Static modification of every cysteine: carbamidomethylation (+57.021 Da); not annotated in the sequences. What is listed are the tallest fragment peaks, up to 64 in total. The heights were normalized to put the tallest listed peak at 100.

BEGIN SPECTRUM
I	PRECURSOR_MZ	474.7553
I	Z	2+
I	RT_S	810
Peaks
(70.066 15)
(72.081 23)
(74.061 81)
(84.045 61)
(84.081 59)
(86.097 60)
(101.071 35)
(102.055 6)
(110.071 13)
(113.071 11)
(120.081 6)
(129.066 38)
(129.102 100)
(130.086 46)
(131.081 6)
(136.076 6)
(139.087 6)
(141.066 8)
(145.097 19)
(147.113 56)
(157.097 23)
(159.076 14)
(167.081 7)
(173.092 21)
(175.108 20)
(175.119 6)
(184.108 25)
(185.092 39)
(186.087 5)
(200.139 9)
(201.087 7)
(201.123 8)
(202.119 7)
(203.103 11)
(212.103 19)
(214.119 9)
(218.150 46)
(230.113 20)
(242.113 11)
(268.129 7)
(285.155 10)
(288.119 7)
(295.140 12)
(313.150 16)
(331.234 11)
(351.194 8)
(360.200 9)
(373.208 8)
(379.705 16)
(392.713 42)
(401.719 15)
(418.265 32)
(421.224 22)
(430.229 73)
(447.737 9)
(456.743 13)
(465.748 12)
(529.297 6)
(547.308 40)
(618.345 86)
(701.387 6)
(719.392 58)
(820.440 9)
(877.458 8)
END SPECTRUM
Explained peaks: 147.113 is y1 +K; 218.150 is y2 +A; 331.234 is y3 +L; 418.265 is y4 +S; 547.308 is y5 +E; 618.345 is y6 +A; 719.392 is y7 +T; 360.200 is y7(2+); 820.440 is y8 +T; 877.458 is y9 +G; 129.066 is b2 +AG; 230.113 is b3 +T; 129.102 is y1-H2O; 130.086 is y1-NH3; 200.139 is y2-H2O; 201.123 is y2-NH3; 529.297 is y5-H2O; 701.387 is y7-H2O; 351.194 is y7-H2O(2+); 401.719 is y8-H2O(2+); 430.229 is y9-H2O(2+); 212.103 is b3-H2O; 313.150 is b4-H2O; 101.071 is a2; 202.119 is a3; 465.748 is prec-H2O(2+); 131.081 is internal GT-CO; 141.066 is internal GT-H2O; 145.097 is internal TA-CO; 159.076 is internal GT; 173.092 is internal TA; 175.108 is internal TT-CO; 185.092 is internal TT-H2O; 201.087 is internal AE; 203.103 is internal TT; 288.119 is internal AES; 74.061 is imm T; 84.045 is imm E-H2O; 84.081 is imm K-NH3; 86.097 is imm L/I; 102.055 is imm E
Suggested sequence: AGTTAESLAK, 99%
Elemental formula: C39H69N11O16 | Precursor mass error: +3.9 ppm | Share of listed intensity explained: 80% | Stretches of unproven order: none

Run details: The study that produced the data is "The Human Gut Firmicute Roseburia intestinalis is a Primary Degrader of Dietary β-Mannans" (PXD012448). Organism: Roseburia intestinalis L1-82. Conditions of this sample: strain: L1-82; genome: PRJNA30005; medium: YCFA with 0.5% glucose; time: mid-exponential phase. The enzyme used for digestion was trypsin. Fragment spectra were generated by HCD and measured on Q Exactive.